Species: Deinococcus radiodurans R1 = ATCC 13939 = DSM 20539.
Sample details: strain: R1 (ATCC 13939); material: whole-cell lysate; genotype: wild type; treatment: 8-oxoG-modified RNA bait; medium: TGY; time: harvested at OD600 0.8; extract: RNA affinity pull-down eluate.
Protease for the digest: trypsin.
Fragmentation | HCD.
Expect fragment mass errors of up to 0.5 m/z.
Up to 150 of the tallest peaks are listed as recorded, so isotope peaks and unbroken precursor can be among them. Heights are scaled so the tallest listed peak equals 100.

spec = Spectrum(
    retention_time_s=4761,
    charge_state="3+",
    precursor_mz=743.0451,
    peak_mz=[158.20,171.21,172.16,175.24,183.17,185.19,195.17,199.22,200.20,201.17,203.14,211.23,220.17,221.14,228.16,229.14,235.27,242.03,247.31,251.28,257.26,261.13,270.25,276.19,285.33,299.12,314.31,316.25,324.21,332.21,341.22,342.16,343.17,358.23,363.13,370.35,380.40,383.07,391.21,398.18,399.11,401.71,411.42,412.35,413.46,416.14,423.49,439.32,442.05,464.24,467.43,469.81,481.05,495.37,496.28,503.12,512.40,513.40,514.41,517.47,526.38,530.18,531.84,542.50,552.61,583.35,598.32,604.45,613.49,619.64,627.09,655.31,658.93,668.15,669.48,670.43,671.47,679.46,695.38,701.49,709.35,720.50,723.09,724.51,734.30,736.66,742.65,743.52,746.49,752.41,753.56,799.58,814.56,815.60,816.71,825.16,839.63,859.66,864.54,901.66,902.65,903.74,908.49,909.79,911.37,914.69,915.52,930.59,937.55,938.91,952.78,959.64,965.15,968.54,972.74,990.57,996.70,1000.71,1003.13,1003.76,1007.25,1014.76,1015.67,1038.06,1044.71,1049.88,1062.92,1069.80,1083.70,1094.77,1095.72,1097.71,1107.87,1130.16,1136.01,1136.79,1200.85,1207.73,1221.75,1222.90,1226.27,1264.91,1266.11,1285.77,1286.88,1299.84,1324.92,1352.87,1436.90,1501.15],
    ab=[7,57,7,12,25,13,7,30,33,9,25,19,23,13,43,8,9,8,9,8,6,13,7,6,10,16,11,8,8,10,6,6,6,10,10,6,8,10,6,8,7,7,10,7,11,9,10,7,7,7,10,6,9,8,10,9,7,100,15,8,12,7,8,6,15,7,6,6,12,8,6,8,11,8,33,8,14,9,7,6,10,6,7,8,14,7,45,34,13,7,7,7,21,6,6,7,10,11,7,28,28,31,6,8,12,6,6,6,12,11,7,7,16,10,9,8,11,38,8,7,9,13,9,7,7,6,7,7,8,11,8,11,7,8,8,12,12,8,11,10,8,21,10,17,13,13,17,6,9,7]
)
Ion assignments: 175.24 -> y1, 416.14 -> y3, 513.40 -> y4, 669.48 -> y6, 903.74 -> y8, 965.15 -> y17++, 1000.71 -> y18++, 228.16 -> b2, 299.12 -> b3, 864.54 -> b8, 1094.77 -> b10, 613.49 -> b11++, 1324.92 -> b12, 158.20 -> y1-NH3, 285.33 -> y2-H2O, 211.23 -> b2-NH3, 200.20 -> a2, 398.18 -> b4 or y3-H2O, 514.41 -> y4 isotope, 670.43 -> y6 isotope, 1095.72 -> b10 isotope
Best match: NLAVESIHETMVSM[Oxidation]GVPLQR
Est. probability: 0.90
Other possibilities: NLAVESIHETM[Oxidation]VSMGVPLQR, probability 0.05
Too few site-determining ions to place the modification firmly.
Formula: C94H159N27O31S2 | Explained intensity: 25% | Bond coverage: 10 of 19